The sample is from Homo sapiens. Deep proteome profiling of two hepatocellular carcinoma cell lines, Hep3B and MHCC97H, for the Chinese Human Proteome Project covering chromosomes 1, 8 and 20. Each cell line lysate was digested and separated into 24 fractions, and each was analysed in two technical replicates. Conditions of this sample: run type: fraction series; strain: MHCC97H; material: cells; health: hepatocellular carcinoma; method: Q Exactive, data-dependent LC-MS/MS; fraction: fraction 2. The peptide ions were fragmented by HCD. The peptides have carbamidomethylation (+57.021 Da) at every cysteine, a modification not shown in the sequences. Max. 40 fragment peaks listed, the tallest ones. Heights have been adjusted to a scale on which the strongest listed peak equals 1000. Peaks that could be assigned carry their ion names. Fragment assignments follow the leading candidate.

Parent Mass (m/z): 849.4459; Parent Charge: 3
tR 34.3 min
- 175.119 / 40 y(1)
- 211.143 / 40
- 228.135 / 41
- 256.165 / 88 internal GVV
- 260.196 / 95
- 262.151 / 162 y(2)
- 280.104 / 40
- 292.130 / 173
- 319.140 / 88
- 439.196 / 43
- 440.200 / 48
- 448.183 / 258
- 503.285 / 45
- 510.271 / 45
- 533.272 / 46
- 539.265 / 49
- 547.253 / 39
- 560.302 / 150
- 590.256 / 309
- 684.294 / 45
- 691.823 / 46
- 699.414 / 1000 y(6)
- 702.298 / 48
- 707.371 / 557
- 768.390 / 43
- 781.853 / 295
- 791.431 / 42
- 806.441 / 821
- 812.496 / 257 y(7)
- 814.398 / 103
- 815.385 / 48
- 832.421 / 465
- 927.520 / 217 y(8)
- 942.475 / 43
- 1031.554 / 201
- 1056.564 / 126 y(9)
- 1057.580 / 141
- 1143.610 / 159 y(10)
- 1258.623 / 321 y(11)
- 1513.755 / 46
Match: PEYLNFIRGVVDSEDLPLNISR 0.90
Mods: none; Chemical formula: C114H180N30O36; Error: -0.7 ppm; Bond coverage: 8 of 21; Observed mass: 2545.316 Da; Stretches of unproven order: P1-V11, P17-I20